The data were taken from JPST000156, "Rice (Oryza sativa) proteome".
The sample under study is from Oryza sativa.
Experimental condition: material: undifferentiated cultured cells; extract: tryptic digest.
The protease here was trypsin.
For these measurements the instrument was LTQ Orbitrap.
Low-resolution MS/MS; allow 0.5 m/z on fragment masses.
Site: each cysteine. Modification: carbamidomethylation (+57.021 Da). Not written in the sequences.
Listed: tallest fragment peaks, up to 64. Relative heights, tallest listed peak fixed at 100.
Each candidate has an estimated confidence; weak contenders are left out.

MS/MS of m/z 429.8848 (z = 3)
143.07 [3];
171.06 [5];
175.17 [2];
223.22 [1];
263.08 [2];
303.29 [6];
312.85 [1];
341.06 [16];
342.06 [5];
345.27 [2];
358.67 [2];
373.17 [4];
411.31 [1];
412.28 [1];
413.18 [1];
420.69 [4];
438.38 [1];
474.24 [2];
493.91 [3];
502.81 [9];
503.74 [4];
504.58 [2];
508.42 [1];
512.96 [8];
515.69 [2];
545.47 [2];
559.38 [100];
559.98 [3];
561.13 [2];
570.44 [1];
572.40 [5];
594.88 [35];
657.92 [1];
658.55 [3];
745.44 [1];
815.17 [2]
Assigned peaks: 303.29 y2; 502.81 y7^2+; 559.38 y8^2+; 594.88 y9^2+; 171.06 b2
Peptide candidates:
1) VALEMYYDKR (prob. 99%)
Molecular formula: C58H90N14O17S
Error: -0.3 ppm
Explained intensity: 63%
Neutral mass: 1286.633 Da